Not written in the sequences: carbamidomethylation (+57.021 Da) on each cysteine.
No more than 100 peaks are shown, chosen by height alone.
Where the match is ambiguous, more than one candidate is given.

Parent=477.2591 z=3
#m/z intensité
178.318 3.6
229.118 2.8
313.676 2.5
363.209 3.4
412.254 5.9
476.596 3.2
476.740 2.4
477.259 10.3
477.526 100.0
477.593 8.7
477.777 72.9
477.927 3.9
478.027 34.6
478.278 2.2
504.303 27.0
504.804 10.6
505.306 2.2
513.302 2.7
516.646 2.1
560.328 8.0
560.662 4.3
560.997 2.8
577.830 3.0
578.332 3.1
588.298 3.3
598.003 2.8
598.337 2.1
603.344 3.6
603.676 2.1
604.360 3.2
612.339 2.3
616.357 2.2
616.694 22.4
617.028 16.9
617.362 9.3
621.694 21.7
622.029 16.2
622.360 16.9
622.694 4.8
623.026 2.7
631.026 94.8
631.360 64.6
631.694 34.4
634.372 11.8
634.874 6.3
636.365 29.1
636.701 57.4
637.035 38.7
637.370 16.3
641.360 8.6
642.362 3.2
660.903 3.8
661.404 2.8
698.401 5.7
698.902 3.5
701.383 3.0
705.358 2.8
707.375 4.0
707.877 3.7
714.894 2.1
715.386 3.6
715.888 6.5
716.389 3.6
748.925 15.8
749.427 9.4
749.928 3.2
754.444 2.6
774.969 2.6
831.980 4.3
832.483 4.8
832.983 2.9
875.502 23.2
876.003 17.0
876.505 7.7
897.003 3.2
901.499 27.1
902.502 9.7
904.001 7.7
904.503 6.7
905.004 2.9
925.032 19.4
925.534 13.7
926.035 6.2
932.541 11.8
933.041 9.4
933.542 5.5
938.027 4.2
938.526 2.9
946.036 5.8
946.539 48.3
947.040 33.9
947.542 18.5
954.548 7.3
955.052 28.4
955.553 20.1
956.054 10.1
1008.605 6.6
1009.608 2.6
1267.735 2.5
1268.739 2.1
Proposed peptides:
  MRPLQVFANPEK (highly likely, 90%)
PTMs: none
Calculated monoisotopic mass: 1428.7548 Da
Mass error: +0.5 ppm
Order taken from the database: M1-Q5, F7-K12
Assignments: 705.358 is y6 | 313.676 is b5(2+) | 363.209 is b6(2+) | 642.362 is c5-1 | 477.259 is prec(3+) | 715.386 is prec(2+) | 477.593 is prec(3+) isotope | 477.927 is prec(3+) 2nd isotope

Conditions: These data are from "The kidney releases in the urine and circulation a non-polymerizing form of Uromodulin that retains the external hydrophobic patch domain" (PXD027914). Sample conditions: organism: Homo sapiens; method: Orbitrap Fusion Lumos, trypsin digest, EThcD. Protease: trypsin. Fragmentation | EThcD.